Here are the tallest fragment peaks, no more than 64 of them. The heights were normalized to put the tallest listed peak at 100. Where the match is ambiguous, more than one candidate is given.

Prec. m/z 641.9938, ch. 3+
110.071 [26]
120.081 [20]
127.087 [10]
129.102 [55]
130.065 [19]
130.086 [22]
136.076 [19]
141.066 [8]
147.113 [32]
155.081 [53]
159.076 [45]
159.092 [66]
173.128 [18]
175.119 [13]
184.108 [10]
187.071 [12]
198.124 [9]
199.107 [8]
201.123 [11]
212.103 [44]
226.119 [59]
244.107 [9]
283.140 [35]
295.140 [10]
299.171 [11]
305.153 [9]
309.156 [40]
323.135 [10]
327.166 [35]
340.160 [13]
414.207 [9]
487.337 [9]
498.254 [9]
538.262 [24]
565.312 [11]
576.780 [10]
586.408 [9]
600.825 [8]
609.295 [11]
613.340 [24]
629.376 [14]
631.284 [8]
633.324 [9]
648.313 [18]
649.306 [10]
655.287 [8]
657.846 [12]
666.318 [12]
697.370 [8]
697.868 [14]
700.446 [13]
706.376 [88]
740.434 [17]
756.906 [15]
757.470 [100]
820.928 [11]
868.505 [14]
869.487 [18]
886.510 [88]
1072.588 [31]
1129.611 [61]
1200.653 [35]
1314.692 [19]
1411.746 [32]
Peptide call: DAPGATPNAGWEGNVRAIK
Reliability: 99%
Modified residues: none; Chemical formula: C83H130N26O27; Calculated monoisotopic mass: 1922.9599 Da; Intensity explained: 77%; Residues the ladder does not order: D1-A2, G4-A5, R16-I18
What each peak is: 147.113 (y1+), 487.337 (y4+), 586.408 (y5+), 700.446 (y6+), 757.470 (y7+), 886.510 (y8+), 1072.588 (y9+), 1129.611 (y10+), 565.312 (y10++), 1200.653 (y11+), 600.825 (y11++), 1314.692 (y12+), 657.846 (y12++), 1411.746 (y13+), 706.376 (y13++), 756.906 (y14++), 820.928 (y16++), 187.071 (b2+), 129.102 (y1-H2O+), 130.086 (y1-NH3+), 740.434 (y7-NH3+), 868.505 (y8-H2O+), 869.487 (y8-NH3+), 697.370 (y13-H2O++), 697.868 (y13-NH3++), 323.135 (b4-H2O+), 159.076 (a2+), 127.087 (int. PG-CO), 155.081 (int. PG), 184.108 (int. PN-CO), 199.107 (int. TP), 212.103 (int. PN), 226.119 (int. APG), 244.107 (int. GW), 283.140 (int. PNA), 327.166 (int. PGAT), 340.160 (int. PNAG), 538.262 (int. PGATPN), 655.287 (int. PNAGWE), 159.092 (imm(W))

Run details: The sample: run type: standard. The data were collected using HCD fragmentation. No biological sample was used; the peptides were synthesised.